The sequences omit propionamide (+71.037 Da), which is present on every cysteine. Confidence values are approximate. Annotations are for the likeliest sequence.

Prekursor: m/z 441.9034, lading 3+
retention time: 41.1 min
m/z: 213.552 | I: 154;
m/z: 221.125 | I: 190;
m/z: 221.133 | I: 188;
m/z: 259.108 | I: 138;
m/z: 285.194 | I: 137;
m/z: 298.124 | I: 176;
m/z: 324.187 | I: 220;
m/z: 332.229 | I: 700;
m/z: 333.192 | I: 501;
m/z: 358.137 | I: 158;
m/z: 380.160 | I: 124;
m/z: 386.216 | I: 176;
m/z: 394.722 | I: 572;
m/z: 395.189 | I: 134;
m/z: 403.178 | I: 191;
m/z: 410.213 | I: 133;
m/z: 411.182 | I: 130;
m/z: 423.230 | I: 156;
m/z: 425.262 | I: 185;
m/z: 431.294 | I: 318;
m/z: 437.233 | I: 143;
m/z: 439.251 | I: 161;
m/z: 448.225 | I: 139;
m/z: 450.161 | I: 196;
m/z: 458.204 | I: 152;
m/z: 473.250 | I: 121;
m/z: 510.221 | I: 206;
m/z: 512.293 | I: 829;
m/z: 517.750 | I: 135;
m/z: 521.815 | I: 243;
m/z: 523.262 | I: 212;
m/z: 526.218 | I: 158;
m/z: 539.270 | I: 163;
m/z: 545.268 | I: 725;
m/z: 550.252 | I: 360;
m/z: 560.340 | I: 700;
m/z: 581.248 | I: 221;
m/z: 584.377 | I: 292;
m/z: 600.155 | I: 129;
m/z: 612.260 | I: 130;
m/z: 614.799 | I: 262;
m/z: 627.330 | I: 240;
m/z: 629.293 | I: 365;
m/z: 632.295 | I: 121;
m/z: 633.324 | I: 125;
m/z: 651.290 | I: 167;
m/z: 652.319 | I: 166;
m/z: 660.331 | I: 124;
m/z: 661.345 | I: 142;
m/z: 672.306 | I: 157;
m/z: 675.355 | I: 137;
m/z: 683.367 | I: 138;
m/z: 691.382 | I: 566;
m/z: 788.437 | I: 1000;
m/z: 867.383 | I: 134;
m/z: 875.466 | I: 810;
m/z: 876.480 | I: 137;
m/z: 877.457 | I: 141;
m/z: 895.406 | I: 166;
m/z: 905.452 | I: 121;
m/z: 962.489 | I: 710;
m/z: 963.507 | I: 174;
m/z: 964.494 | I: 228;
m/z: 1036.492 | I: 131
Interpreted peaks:
ion	m/z
y3 +GKK	332.23
y4 +V	431.29
y5 +E	560.34
y6 +M	691.38
y7 +P	788.44
y7^2+	394.72
y8 +S	875.47
y9 +S	962.49
b6	633.32
a2	221.13
VGK internal	285.19
Candidate sequences:
  TFLSSPMEVGKK (very strong, 99%)
Molecular formula: C59H98N14O18S; Error: -1.5 ppm; Matched intensity: 35%; Bonds covered: 7 of 11; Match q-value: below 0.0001; Protein match: Rap guanine nucleotide exchange factor 2 (RAPGEF2, Q9Y4G8); Location: 304-315; Taxon: Homo sapiens; Order not shown by the fragments: T1-L3, G10-K12

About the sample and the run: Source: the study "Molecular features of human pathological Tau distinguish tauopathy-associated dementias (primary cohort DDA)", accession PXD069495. The sample was sourced from Homo sapiens. For digestion, trypsin was used. The instrument used was timsTOF Pro.